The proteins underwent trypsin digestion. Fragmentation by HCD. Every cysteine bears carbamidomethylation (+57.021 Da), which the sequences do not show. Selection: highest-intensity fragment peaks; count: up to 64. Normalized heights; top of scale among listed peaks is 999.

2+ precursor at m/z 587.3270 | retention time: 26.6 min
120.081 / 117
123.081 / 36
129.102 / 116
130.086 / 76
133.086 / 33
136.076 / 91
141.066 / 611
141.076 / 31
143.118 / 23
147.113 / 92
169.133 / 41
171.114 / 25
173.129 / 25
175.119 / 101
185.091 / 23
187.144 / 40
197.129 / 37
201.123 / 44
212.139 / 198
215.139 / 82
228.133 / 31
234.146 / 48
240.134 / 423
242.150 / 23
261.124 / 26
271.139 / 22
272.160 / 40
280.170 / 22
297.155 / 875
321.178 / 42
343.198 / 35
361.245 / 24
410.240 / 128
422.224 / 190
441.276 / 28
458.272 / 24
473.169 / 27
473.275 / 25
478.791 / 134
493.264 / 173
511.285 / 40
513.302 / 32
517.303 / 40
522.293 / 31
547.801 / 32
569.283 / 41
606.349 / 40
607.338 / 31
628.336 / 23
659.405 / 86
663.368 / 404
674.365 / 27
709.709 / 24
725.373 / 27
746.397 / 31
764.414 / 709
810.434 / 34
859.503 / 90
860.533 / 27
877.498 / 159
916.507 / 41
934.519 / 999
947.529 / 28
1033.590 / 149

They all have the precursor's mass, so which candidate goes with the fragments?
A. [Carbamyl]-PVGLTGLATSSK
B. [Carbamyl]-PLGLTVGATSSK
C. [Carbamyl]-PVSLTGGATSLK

(A)
The counts of b and y ions that match are 17 for A, 8 for B and 6 for C.

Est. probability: 0.99
What each peak is: 129.102: y1-H2O; 130.086: y1-NH3; 141.066: b1; 143.118: internal GL-CO; 147.113: y1; 171.114: internal GL; 187.144: internal LT-CO; 197.129: internal LT-H2O; 212.139: a2; 215.139: internal LT; 234.146: y2; 240.134: b2; 242.150: internal GLA; 272.160: internal GLT; 297.155: b3; 321.178: y3; 343.198: internal TGLA; 410.240: b4; 422.224: y4; 493.264: y5; 511.285: b5; 517.303: y11++; 606.349: y6; 663.368: y7; 746.397: y8-H2O; 764.414: y8; 877.498: y9; 916.507: y10-H2O; 934.519: y10; 1033.590: y11